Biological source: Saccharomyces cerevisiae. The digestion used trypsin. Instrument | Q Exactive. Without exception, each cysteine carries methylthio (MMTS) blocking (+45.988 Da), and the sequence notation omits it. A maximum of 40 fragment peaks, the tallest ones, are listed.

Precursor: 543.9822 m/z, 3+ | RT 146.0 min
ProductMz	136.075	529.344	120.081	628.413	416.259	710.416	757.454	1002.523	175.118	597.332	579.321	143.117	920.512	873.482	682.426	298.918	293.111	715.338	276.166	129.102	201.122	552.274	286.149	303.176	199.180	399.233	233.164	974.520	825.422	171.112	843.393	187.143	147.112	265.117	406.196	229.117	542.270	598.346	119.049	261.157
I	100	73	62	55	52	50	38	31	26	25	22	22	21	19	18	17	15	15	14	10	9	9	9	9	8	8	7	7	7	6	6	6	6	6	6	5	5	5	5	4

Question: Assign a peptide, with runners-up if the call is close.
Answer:
1. ERLPTLYEVLIQR [0.99]

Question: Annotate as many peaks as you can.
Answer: 136.075 is immonium Y; 175.118 is y1; 201.122 is int. EV-CO; 229.117 is int. EV; 265.117 is int. YE-CO; 286.149 is b2; 293.111 is int. YE; 303.176 is y2; 399.233 is b3; 406.196 is int. LYE; 416.259 is y3; 529.344 is y4; 579.321 is b5-H2O; 597.332 is b5; 628.413 is y5; 682.426 is a6; 710.416 is b6; 757.454 is y6; 873.482 is b7; 920.512 is y7; 974.520 is a8; 1002.523 is b8

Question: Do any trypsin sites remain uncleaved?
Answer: n = 1; after R2.

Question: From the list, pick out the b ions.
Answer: b2, b3, b5, b6, b7 and b8.